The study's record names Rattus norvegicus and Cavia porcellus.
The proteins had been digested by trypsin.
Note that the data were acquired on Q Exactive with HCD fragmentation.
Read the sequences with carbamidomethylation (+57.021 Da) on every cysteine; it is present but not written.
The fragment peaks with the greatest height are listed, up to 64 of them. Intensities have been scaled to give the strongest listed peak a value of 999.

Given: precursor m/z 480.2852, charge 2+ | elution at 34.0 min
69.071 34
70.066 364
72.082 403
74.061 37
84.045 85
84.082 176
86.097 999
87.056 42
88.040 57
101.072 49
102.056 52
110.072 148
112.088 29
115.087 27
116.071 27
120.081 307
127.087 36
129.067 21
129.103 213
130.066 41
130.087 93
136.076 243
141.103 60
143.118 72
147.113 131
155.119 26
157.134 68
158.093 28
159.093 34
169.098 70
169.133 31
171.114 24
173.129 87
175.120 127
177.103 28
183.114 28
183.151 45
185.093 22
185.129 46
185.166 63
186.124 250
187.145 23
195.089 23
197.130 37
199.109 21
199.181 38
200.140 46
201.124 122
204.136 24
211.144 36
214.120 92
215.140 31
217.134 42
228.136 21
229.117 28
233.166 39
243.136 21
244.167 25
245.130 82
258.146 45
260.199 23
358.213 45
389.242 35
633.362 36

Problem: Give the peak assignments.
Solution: 147.113 -> y1, 389.242 -> y3, 633.362 -> y5, 214.120 -> b2, 129.103 -> y1-H2O, 130.087 -> y1-NH3, 258.146 -> y2-H2O, 87.056 -> a1, 186.124 -> a2, 183.151 -> int. IP-CO, 211.144 -> int. IP, 215.140 -> int. LE-CO, 217.134 -> int. PF-CO, 243.136 -> int. LE, 245.130 -> int. PF, 358.213 -> int. IPF, 70.066 -> Imm-P, 72.082 -> Imm-V, 84.045 -> Imm-E-H2O, 84.082 -> Imm-K-NH3, 86.097 -> Imm-L/I, 102.056 -> Imm-E, 120.081 -> Imm-F

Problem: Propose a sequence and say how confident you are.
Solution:
1) NVIPFLEK (0.90)